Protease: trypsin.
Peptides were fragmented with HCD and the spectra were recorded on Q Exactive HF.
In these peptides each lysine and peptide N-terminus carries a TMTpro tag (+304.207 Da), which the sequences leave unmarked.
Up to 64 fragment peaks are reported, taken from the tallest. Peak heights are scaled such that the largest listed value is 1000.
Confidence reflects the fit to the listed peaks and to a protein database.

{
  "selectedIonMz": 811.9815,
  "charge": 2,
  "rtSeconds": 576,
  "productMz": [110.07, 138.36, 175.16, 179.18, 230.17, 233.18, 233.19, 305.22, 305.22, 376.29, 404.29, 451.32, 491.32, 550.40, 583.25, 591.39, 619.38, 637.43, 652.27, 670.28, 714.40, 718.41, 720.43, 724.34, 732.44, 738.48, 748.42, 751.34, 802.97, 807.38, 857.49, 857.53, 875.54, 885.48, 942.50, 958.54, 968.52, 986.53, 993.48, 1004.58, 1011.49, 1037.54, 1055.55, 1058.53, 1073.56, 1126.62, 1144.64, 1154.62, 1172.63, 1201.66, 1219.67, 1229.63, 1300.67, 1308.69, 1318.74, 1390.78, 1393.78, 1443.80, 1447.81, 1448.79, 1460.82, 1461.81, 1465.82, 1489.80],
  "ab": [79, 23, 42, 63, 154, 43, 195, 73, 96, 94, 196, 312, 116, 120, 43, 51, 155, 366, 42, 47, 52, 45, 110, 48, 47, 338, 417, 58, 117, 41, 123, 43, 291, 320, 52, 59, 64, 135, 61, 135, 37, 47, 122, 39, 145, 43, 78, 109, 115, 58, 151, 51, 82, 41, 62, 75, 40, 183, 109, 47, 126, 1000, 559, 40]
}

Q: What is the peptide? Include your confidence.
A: VSQEHTSVK
Assignment confidence: secure

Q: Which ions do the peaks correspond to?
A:
ion	m/z
imm(H)	110.07
cleaved tag	305.22
a1	376.29
b1	404.29
y1	451.32
b2	491.32
y2	550.40
a3	591.39
b3	619.38
y3	637.43
a4	720.43
y4	738.48
b4	748.42
prec-H2O++	802.97
a5	857.49
y5-H2O	857.53
y5	875.54
b5	885.48
a6	958.54
b6-H2O	968.52
b6	986.53
y6	1004.58
b7-H2O	1055.55
b7	1073.56
a8	1144.64
b8-H2O	1154.62
b8	1172.63
y8-H2O	1201.66
y8	1219.67

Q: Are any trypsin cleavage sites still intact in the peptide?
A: Zero.

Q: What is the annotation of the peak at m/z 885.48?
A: The peak at m/z 885.48 is assigned to b5, which represents the first 5 residues (VSQEH), charge 1+.

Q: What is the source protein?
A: Svs2 protein (Semg1, Q3B802), residues 84 to 92 (shared; other genes: 1).